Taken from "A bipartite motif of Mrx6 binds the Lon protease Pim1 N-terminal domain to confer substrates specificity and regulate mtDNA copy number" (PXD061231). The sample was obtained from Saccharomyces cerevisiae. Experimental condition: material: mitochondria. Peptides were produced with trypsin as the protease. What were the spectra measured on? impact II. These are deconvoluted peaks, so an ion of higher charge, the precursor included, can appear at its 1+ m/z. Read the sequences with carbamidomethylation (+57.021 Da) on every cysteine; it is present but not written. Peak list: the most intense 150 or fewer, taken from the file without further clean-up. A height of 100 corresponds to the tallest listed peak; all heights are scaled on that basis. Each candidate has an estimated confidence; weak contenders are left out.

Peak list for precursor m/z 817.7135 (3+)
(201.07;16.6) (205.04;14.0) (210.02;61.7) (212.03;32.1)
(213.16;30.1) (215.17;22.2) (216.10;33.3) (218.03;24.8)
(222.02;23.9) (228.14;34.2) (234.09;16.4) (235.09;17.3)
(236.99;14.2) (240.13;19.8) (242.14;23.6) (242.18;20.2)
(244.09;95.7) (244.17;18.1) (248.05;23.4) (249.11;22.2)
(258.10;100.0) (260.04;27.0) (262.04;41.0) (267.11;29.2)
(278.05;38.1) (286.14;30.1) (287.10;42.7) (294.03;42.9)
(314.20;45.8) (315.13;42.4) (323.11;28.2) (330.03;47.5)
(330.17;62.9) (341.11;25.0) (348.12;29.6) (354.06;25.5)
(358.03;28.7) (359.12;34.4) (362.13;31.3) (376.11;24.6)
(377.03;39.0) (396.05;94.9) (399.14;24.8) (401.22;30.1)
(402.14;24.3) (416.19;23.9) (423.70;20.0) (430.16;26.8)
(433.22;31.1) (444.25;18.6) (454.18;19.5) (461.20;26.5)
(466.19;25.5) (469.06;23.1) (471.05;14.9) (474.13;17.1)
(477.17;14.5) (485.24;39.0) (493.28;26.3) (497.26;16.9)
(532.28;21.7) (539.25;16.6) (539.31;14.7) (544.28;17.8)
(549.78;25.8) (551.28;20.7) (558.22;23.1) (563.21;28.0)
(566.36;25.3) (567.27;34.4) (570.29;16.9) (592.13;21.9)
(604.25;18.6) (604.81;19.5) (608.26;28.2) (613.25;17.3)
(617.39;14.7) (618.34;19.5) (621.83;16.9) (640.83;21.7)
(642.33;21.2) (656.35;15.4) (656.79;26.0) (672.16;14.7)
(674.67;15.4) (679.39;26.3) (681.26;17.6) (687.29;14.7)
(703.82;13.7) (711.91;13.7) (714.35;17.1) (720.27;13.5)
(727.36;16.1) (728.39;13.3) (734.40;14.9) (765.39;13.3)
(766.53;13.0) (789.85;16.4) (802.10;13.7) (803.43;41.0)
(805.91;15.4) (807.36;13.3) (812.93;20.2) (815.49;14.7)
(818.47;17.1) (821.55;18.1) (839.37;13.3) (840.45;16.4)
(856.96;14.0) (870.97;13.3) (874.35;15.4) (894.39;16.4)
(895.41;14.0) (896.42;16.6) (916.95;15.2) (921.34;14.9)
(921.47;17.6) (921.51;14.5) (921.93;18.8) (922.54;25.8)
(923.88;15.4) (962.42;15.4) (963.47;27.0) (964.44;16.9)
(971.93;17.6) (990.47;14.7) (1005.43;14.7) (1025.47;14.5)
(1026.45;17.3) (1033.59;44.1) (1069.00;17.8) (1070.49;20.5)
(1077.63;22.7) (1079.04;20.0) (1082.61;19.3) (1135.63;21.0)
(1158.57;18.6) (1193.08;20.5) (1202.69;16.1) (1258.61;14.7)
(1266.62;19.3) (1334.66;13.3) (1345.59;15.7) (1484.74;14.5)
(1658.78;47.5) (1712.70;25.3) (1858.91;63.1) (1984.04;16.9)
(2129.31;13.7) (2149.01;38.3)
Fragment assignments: y2 +SE 235.09; y4 +HL 485.24; y6 +IE 727.36; y7 +L 840.45; y13++ 765.39; y14 +E 1658.78; y16 +SL 1858.91; y18++ +DY 1069.00; b3 +GDA 244.09; b4 +A 315.13; b5 +D 430.16; y3-H2O 330.17; a3 216.10
Ranking:
  GDAADYSLEMDDSKILIEHLSE, 90%
PTMs: none
Formula: C104H163N25O41S
Mass error: +1.1 ppm
Matched intensity: 13%
Order not shown by the fragments: G1-A3, S7-L8, M10-I15, I17-E18, H19-L20, S21-E22